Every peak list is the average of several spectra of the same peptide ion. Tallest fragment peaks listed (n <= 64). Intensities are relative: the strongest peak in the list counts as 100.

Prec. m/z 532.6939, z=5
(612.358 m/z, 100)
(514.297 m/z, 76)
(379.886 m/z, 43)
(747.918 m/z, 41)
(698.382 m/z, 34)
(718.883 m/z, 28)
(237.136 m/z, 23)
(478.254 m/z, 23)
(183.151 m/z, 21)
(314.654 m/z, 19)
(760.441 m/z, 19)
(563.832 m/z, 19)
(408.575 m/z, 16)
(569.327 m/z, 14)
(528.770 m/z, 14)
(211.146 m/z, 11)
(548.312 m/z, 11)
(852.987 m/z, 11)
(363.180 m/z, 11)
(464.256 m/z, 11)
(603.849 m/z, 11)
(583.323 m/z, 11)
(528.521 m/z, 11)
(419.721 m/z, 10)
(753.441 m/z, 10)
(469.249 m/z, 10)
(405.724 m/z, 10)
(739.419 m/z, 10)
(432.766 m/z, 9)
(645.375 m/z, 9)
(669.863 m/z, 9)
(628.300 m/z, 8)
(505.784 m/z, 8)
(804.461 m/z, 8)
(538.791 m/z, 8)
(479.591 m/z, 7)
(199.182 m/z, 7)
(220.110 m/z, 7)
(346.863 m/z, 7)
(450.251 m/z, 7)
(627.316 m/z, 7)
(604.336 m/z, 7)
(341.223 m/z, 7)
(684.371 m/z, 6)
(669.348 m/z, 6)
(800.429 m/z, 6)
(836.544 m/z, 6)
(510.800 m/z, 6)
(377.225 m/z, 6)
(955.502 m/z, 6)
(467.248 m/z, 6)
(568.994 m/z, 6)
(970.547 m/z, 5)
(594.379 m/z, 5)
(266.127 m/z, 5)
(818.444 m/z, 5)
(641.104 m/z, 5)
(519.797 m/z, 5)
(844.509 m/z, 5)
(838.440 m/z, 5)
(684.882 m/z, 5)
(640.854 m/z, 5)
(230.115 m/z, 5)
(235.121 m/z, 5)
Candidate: VHMVHITHPLVGDPVYGGRPRPPK
Posterior probability: 99%
Share of listed intensity explained: 60%
Order taken from the database: V1-H2, M3-V4, H5-T7, G12-D13, G17-R19, P20-R21, P22-K24
Annotation: 341.223 y3, 594.379 y5, 432.766 y8^2+, 514.297 y9^2+, 563.832 y10^2+, 612.358 y11^2+, 408.575 y11^3+, 698.382 y13^2+, 747.918 y14^2+, 804.461 y15^2+, 852.987 y16^2+, 568.994 y16^3+, 237.136 b2, 467.248 b4, 818.444 b7, 955.502 b8, 478.254 b8^2+, 583.323 b10^2+, 718.883 b13^2+, 479.591 b13^3+, 505.784 y9-NH3^2+, 603.849 y11-NH3^2+, 800.429 b7-H2O, 469.249 b8-H2O^2+, 183.151 internal-PL-CO, 211.146 internal-PL, 235.121 internal-HP

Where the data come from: The material is from Escherichia coli. The fragmentation method was HCD.